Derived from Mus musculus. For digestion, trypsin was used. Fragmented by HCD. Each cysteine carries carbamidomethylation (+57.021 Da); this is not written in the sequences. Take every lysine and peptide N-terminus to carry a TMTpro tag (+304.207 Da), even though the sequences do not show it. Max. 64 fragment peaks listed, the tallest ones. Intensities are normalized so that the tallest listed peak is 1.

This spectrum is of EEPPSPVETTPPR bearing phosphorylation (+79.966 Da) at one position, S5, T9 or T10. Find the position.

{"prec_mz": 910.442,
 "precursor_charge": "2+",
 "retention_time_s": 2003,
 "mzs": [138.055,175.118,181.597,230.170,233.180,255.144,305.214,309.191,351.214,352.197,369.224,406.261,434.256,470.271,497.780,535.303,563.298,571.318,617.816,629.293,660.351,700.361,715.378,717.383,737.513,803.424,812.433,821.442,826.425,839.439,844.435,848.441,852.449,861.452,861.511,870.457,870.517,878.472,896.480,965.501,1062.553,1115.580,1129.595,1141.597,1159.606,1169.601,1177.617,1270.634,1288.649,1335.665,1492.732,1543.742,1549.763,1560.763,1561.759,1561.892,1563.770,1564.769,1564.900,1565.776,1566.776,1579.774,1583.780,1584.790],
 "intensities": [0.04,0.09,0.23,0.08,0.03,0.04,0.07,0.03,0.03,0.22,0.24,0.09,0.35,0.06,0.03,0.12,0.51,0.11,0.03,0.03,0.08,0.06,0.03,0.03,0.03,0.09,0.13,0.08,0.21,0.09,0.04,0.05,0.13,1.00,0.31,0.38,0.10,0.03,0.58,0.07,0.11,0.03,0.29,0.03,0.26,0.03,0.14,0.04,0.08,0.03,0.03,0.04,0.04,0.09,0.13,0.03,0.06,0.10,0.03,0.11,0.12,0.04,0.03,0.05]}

Site = S5; peptide = EEPPS[Phospho]PVETTPPR. Looking at y5 at 571.318, y6 at 700.361 and y8 at 896.480, the match is with S5, not with T9. Checked against y5 at 571.318, y6 at 700.361 and y8 at 896.480: S5 fits, no fit for T10.

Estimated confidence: confident
Explained peaks: 175.118 is y1; 255.144 is y2-NH3; 305.214 is intact tag; 351.214 is y3-H2O; 352.197 is y3-NH3; 369.224 is y3; 406.261 is a1; 434.256 is b1; 470.271 is y4; 535.303 is a2; 563.298 is b2; 571.318 is y5; 629.293 is y11(2+); 660.351 is b3; 700.361 is y6; 826.425 is b5-H3PO4; 861.452 is precursor-H3PO4(2+); 878.472 is y8-H2O; 896.480 is y8; 965.501 is y9-H3PO4; 1062.553 is y10-H3PO4; 1159.606 is y11-H3PO4; 1288.649 is y12-H3PO4